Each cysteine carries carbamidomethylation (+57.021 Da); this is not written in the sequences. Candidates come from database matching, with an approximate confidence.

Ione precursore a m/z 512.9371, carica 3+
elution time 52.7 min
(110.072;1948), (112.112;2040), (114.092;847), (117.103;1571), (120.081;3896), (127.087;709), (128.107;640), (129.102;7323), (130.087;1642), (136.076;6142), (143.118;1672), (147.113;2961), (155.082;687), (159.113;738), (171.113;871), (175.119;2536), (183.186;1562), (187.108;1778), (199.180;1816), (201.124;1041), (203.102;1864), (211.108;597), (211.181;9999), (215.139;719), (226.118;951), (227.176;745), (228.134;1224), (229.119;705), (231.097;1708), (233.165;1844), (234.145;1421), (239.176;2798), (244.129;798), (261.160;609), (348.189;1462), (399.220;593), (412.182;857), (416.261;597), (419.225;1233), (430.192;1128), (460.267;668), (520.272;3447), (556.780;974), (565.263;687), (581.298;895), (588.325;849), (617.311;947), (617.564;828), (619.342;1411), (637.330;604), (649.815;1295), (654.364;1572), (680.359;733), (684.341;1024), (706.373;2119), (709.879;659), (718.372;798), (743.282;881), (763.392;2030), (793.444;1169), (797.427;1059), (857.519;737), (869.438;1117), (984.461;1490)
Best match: [Delta:H(2)C(2)]-IVADKDYSVTANSK, probable
Modifications: an acetaldehyde adduct on the N-terminus
Theoretical neutral mass: 1535.7831 Da
Mass error: +4.1 ppm
Measured neutral mass: 1535.789 Da
Order not fixed by the main ion series: I1-V2, A3-D4
Identified fragments:
a1	112.112
y1-H2O	129.102
y1-NH3	130.087
imm Y	136.076
int VA-CO	143.118
y1	147.113
int SV-CO	159.113
int VA	171.113
int SV	187.108
int VT	201.124
a2	211.181
y2	234.145
b2	239.176
int DK	244.129
y3	348.189
y4	419.225
int ADKD	430.192
y5	520.272
y10^2	556.780
y6	619.342
y12^2	649.815
y7	706.373
y8	869.438
y9	984.461

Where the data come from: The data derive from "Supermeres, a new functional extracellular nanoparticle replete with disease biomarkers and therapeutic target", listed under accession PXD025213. The sample analysed here came from Homo sapiens. enzyme=trypsin. Instrument: Q Exactive Plus, HCD.